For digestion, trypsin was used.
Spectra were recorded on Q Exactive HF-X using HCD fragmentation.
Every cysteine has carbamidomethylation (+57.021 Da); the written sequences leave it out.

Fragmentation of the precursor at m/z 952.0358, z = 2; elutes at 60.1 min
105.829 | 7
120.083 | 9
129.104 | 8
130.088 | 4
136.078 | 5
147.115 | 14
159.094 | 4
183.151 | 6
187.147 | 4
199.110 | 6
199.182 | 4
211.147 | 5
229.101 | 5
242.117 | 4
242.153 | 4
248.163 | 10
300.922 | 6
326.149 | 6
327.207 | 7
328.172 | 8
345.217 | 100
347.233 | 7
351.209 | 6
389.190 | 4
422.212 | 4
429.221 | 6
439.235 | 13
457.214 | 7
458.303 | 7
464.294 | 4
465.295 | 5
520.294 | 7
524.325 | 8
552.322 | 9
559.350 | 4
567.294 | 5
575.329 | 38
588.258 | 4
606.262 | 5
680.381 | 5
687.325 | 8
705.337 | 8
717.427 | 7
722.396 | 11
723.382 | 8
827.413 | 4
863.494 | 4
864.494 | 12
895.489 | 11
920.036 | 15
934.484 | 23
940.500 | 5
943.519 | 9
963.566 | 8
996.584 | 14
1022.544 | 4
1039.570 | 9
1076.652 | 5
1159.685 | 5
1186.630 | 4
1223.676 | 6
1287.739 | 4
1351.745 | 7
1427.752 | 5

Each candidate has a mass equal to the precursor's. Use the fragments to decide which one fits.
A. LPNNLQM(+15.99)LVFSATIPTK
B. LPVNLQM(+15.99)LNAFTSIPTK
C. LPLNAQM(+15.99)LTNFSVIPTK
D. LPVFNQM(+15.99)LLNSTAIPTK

A
Matched b and y ions by option: 20 for A, 8 for B, 6 for C and 8 for D.

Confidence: confident
Marked peaks:
m/z 345.217: y3
m/z 920.036: precursor-CH4SO(2+)
m/z 147.115: y1
m/z 439.235: b4
m/z 864.494: y8
m/z 895.489: y16(2+)
m/z 248.163: y2
m/z 120.083: immonium F
m/z 552.322: b5
m/z 943.519: precursor-NH3(2+)
m/z 1039.570: b9
m/z 963.566: y9
m/z 129.104: y1-H2O
m/z 524.325: a5
m/z 458.303: y4
m/z 717.427: y7
m/z 1351.745: y12
m/z 327.207: y3-H2O
m/z 183.151: a2
m/z 1223.676: y11
m/z 326.149: int PNN
m/z 199.110: int PT
m/z 1427.752: b13-H2O
m/z 211.147: b2
m/z 1159.685: y11-CH4SO
m/z 680.381: b6
m/z 1076.652: y10
m/z 940.500: b8
m/z 567.294: int PNNLQ
m/z 1287.739: y12-CH4SO
m/z 389.190: int LQM(+15.99)
m/z 827.413: b7
m/z 130.088: y1-NH3
m/z 863.494: y16-CH4SO(2+)
m/z 1022.544: b9-NH3
m/z 1186.630: b10
m/z 242.153: int LQ
m/z 559.350: y5
m/z 422.212: b4-NH3